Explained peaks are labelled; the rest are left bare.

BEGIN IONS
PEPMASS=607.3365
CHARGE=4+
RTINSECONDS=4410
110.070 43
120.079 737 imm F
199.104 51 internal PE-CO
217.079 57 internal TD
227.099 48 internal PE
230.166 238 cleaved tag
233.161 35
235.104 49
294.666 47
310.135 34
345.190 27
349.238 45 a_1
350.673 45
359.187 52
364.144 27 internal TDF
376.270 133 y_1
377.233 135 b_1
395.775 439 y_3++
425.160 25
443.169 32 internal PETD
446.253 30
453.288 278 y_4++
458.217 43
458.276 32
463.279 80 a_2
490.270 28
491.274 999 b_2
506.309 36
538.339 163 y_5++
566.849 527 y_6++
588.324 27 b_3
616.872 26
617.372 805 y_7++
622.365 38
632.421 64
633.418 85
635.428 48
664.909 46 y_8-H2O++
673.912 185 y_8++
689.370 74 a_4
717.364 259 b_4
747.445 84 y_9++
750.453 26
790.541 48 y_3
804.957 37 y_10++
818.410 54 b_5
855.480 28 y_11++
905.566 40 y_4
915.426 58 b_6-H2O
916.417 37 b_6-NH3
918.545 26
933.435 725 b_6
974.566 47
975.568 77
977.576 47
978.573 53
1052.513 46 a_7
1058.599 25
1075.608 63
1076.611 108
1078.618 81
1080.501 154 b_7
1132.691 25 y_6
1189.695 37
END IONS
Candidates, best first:
* (+229.16)-FNPETDFLTGK(+42.01)DGK(+229.16)K(+229.16), fairly high
Precursor error: -12.0 ppm | Share of listed intensity explained: 83% | Bonds covered: 13 of 14 | Organism: Mus musculus | Measured neutral mass: 2425.317 Da

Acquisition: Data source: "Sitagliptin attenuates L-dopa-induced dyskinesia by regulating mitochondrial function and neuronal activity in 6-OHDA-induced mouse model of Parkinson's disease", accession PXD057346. Sample species: Mus musculus. Sample conditions: run type: fraction series; material: striatum; mixed conditions: vehicle + L-dopa and sitagliptin + L-dopa; fraction: fraction 05. The peptides result from digestion with trypsin. Spectra from Orbitrap Exploris 240, fragmentation method HCD.